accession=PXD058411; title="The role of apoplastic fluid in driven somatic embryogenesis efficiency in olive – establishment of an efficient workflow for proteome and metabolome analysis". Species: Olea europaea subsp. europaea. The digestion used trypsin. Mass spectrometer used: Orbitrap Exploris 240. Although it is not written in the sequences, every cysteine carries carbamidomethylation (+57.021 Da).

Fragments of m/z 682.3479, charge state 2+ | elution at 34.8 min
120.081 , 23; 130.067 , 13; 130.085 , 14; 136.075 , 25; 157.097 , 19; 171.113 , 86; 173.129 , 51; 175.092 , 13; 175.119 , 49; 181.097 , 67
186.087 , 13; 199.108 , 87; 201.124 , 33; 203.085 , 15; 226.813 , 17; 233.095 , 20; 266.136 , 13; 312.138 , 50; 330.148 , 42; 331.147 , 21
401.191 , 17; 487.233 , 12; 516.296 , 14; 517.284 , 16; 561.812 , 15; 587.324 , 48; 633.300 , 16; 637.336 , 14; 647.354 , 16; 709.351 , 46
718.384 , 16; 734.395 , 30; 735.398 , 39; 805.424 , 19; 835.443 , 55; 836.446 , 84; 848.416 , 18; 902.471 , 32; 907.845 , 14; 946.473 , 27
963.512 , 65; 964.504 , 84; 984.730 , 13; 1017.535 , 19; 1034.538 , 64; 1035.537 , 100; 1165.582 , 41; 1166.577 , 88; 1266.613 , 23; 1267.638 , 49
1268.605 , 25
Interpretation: PTMAQTFANNLR (prob. 99%)
Elemental formula: C58H94N18O18S
Theoretical neutral mass: 1362.6714 Da
Bonds covered: 9 of 11
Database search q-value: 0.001
Protein: Peroxidase (OLEA9_A080479, A0A8S0PG50)
Location: 245-256
Taxon: Olea europaea
Ions assigned: [(120.081, "imm F"), (171.113, "a2"), (175.092, "int MA-CO"), (175.119, "y1"), (181.097, "b2-H2O"), (186.087, "int AN"), (199.108, "b2"), (203.085, "int MA"), (233.095, "int TM"), (312.138, "b3-H2O"), (330.148, "b3"), (401.191, "b4"), (516.296, "y4"), (587.324, "y5"), (734.395, "y6"), (835.443, "y7"), (946.473, "y8-NH3"), (963.512, "y8"), (1034.538, "y9"), (1165.582, "y10"), (1266.613, "y11")]